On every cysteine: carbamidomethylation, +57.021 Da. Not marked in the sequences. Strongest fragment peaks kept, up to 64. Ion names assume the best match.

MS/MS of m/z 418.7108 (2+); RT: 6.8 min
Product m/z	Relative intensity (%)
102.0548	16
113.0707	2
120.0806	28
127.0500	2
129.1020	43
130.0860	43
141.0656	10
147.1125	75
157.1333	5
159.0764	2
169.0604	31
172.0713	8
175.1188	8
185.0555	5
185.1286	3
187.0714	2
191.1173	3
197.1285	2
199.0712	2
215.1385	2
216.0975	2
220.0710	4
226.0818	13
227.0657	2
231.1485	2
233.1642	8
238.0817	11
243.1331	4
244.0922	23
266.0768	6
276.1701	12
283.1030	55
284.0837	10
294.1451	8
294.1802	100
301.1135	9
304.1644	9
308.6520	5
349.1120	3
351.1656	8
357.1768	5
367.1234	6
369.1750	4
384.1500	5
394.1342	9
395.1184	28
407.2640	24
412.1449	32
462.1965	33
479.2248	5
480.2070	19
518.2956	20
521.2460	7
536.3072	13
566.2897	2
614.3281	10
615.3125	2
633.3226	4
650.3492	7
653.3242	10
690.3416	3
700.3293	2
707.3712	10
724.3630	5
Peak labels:
a1	102.0548
immonium F	120.0806
y1-H2O	129.1020
y1-NH3	130.0860
y1	147.1125
a2	159.0764
b2-H2O	169.0604
int(GN)	172.0713
b2	187.0714
int(EL-CO)	215.1385
int(NE-CO)	216.0975
int(NE-H2O)	226.0818
int(EL)	243.1331
int(NE)	244.0922
y2-H2O	276.1701
b3-H2O	283.1030
b3-NH3	284.0837
y2	294.1802
b3	301.1135
int(NEL)	357.1768
y3	407.2640
b4-H2O	412.1449
y4-H2O	518.2956
y4	536.3072
y5-NH3	633.3226
y5	650.3492
y6-NH3	690.3416
y6	707.3712
Peptide: EGNELFK (near certain, 99%)
PTMs: none | Calculated mass: 835.4076 Da | Precursor neutral mass: 835.407 Da

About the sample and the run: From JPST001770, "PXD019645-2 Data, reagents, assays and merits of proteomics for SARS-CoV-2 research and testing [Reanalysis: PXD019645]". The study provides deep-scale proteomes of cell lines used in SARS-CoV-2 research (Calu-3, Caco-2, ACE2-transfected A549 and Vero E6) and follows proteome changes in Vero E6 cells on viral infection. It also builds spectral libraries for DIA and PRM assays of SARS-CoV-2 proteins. The peptides result from digestion with trypsin. Which instrument? Orbitrap Fusion Lumos.